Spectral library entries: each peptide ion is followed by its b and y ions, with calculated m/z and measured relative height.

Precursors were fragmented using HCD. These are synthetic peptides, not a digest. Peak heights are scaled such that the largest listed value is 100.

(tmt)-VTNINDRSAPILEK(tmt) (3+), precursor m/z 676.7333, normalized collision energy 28
329.239,25% "b1"
376.276,25% "y1"
414.773,25% "y5^2"
521.796,25% "b7^2"
571.858,100% "y8^2"
828.539,25% "y5"
850.481,25% "y13^2"

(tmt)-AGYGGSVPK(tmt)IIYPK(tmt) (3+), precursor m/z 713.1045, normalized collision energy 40
301.207,15% "b1"
358.229,14% "b2"
376.276,30% "y1"
473.328,100% "y2"
521.292,12% "b3"
578.314,6% "b4"
610.413,2% "y6^2"
635.335,11% "b5"
636.392,27% "y3"
638.377,43% "b9^2"
658.939,30% "y7^2"
694.919,28% "b10^2"
708.473,2% "y8^2"
722.367,48% "b6"
749.476,15% "y4"
751.461,20% "b11^2"
809.011,3% "y11^2"
821.435,37% "b7"
832.992,8% "b12^2"
862.560,8% "y5"
890.542,4% "y12^2"
919.053,4% "y13^2"
1275.746,3% "b9"
1316.871,7% "y7"
1388.830,2% "b10"
1501.914,1% "b11"

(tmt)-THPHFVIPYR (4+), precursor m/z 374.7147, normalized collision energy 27
175.119,19% "y1"
218.121,14% "y3^2"
331.218,2% "b1"
351.698,59% "b4^2"
425.232,82% "b5^2"
435.235,100% "y3"
468.277,19% "b2"
474.766,48% "b6^2"
531.308,1% "b7^2"
548.319,4% "y4"
702.388,3% "b4"

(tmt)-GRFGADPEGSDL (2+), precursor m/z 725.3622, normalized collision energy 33
132.102,1% "y1"
247.129,2% "y2"
417.227,100% "b6^2"
530.275,8% "b8^2"
558.785,2% "b9^2"
602.301,3% "b10^2"
617.278,21% "y6"
659.815,27% "b11^2"
833.447,24% "b6"

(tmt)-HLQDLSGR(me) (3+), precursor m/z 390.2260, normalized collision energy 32
184.118,13% "b1^2"
189.135,17% "y1"
223.640,1% "y4^2"
240.660,2% "b2^2"
246.156,9% "y2"
304.690,13% "b3^2"
333.188,45% "y3"
362.203,24% "b4^2"
367.229,100% "b1"
446.272,30% "y4"
480.313,29% "b2"
561.299,44% "y5"
608.372,3% "b3"
689.358,11% "y6"
723.399,9% "b4"

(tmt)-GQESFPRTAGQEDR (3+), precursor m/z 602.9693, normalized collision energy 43
175.119,100% "y1"
274.127,2% "y4^2"
287.192,11% "b1"
290.146,48% "y2"
415.250,27% "b2"
419.188,4% "y3"
515.257,9% "y9^2"
544.293,46% "b3"
547.247,2% "y4"
566.801,2% "b8^2"
588.791,4% "y10^2"
602.320,2% "b9^2"
604.269,15% "y5"
630.830,9% "b10^2"
631.325,56% "b4"
632.307,25% "y11^2"
675.306,16% "y6"
694.860,11% "b11^2"
696.829,2% "y12^2"
759.381,8% "b12^2"
760.858,1% "y13^2"
776.353,21% "y7"
778.393,22% "b5"
816.894,19% "b13^2"
875.446,2% "b6"

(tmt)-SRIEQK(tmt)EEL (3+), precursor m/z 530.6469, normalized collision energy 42
132.102,56% "y1"
237.155,85% "b2^2"
317.202,25% "b1"
358.219,100% "b4^2"
422.248,26% "b5^2"
473.303,20% "b2"
637.369,43% "y8^2"
715.430,48% "b4"
747.445,48% "y4"
843.489,61% "b5"
875.504,23% "y5"
1004.546,23% "y6"
1117.630,11% "y7"

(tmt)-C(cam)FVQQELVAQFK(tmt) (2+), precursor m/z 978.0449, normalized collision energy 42
376.276,41% "y1"
390.201,100% "b1"
523.344,29% "y2"
537.269,63% "b2"
636.338,39% "b3"
651.403,13% "y3"
722.440,22% "y4"
764.396,25% "b4"
821.508,7% "y5"
892.455,15% "b5"
934.592,4% "y6"
1021.497,25% "b6"
1063.635,2% "y7"
1134.582,11% "b7"
1191.693,1% "y8"
1233.650,4% "b8"
1304.687,2% "b9"

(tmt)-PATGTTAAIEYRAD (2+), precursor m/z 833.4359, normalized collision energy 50
361.183,36% "y3"
398.260,100% "b2"
499.308,46% "b3"
524.246,96% "y4"
556.329,60% "b4"
657.377,75% "b5"
758.425,98% "b6"
829.462,85% "b7"
900.499,52% "b8"

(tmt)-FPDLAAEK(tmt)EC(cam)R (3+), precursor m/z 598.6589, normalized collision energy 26
175.119,9% "y1"
335.150,35% "y2"
377.239,23% "b1"
411.229,17% "y4^2"
475.750,2% "y5^2"
511.269,2% "y6^2"
546.787,2% "y7^2"
589.318,53% "b3"
603.329,100% "y8^2"
660.843,1% "y9^2"
665.892,9% "b8^2"
702.402,5% "b4"
709.369,46% "y10^2"
730.414,53% "b9^2"
773.440,5% "b5"
810.429,12% "b10^2"
821.450,2% "y4"
844.477,1% "b6"
973.519,5% "b7"